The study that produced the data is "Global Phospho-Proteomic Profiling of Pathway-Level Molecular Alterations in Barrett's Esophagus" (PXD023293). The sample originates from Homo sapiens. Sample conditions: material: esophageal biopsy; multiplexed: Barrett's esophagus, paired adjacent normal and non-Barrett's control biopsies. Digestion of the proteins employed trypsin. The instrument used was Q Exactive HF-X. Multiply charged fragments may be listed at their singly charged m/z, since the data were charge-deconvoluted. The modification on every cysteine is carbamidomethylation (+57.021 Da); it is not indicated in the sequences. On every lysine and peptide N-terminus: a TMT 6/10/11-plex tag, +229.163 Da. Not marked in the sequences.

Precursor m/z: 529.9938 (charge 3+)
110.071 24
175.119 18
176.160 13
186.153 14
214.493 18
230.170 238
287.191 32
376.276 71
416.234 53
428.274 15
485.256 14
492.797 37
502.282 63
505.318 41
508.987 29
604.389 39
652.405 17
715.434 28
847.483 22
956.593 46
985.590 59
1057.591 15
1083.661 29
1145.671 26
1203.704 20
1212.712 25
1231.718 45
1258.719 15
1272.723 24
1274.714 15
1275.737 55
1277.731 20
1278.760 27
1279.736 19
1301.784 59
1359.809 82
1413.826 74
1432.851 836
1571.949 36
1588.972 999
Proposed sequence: GPKNEVEK
Conf.: very likely, 90%
Other possibilities: -
Modifications: only the fixed ones | Theoretical neutral mass: 1586.9600 Da | Explained intensity: 18% | Cleavages seen: 6 of 7 | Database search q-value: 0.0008 | Order not fixed by the main ion series: P2-K3
Assignments: intact tag = 230.170 | b1 = 287.191 | y1 = 376.276 | b4++ = 428.274 | b5++ = 492.797 | y2 = 505.318 | y3 = 604.389 | y5 = 847.483 | b6 = 1083.661 | b7 = 1212.712 | y7 = 1301.784